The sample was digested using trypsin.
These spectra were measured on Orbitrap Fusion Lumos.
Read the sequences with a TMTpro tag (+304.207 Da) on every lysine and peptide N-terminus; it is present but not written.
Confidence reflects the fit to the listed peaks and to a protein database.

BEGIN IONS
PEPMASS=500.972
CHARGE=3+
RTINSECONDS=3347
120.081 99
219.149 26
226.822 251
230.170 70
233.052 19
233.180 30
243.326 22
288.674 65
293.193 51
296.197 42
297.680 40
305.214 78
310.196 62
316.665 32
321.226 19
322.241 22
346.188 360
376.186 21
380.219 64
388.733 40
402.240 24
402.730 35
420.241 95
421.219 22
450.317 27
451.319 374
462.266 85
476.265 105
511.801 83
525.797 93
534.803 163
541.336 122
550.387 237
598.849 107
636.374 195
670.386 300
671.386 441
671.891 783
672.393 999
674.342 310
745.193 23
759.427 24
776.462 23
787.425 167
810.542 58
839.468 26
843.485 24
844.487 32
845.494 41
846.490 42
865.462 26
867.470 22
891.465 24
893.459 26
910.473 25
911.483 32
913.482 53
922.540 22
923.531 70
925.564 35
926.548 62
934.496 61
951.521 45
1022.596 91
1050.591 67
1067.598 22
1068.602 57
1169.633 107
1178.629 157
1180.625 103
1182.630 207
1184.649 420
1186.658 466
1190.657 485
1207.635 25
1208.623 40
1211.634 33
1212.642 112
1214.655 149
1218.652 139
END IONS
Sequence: DRDIFVK, almost certain
Modifications: only the fixed ones
Intensity explained: 27%
Bond coverage: 6 of 6
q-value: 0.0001
Order not shown by the fragments: none
Assigned peaks: 451.319 y1, 550.387 y2, 810.542 y4, 925.564 y5, 541.336 y6²⁺, 420.241 b1, 288.674 b2²⁺, 346.188 b3²⁺, 402.730 b4²⁺, 951.521 b5, 476.265 b5²⁺, 1050.591 b6, 525.797 b6²⁺, 674.342 b3-NH3, 787.425 b4-NH3, 934.496 b5-NH3, 923.531 a5, 1022.596 a6, 376.186 int DIF, 120.081 imm F, 305.214 tag ion